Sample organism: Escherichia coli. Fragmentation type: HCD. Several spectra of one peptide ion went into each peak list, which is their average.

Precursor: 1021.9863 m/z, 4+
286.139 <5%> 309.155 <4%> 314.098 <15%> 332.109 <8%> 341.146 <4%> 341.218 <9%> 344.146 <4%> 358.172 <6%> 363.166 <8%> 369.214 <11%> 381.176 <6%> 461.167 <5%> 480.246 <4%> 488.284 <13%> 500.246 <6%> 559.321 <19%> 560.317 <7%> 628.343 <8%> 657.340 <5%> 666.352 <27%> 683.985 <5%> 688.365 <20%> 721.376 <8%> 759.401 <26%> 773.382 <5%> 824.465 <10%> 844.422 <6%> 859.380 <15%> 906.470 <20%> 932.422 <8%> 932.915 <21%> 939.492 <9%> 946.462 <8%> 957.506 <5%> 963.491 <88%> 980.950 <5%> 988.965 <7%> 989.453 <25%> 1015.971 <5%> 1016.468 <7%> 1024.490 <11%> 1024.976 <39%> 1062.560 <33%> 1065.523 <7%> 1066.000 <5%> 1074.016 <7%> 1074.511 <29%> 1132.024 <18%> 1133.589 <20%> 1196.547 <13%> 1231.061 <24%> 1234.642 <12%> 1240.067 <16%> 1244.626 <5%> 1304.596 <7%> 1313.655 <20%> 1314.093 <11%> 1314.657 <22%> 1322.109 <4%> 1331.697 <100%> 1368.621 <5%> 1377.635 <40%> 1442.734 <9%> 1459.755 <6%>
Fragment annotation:
- y4, 488.284
- y5, 559.321
- y6, 688.365
- y7, 759.401
- y8, 906.470
- y9, 963.491
- y10, 1062.560
- y11, 1133.589
- y12, 1234.642
- y13, 1331.697
- y13^2, 666.352
- y14, 1459.755
- b5, 500.246
- b6, 628.343
- b8, 824.465
- b9, 939.492
- b12, 1313.655
- b15^2, 859.380
- b16^2, 932.915
- b17^2, 989.453
- b18^2, 1024.976
- b19^2, 1074.511
- b20^2, 1132.024
- b21^2, 1196.547
- b22^2, 1240.067
- b24^2, 1377.635
- y3-NH3, 358.172
- y9-NH3, 946.462
- y14-NH3, 1442.734
- y14-H2O^2, 721.376
- b17-NH3^2, 980.950
- b18-H2O^2, 1015.971
- b18-NH3^2, 1016.468
- b19-NH3^2, 1066.000
- b22-H2O^2, 1231.061
- b23-H2O^2, 1304.596
- b24-H2O^2, 1368.621
- AVD internal, 286.139
- DES-H2O internal, 314.098
- DES internal, 332.109
- VDE internal, 344.146
- SFQ internal, 363.166
- PTAV internal, 369.214
- y5 13C, 560.317
- b12 13C, 1314.657
Best match: AADNKKPVN(+0.98)SWTC(+57.02)EDFLAVDESFQPTAVGFAEALNNK
Match probability: 98%
Also possible: -
Mods: deamidation on N9 and carbamidomethylation on C13
Chemical formula: C180H270N46O61S
Monoisotopic mass: 4083.9160 Da
Intensity explained: 87%
Protein: Acid stress chaperone HdeA (hdeA, P0AES9)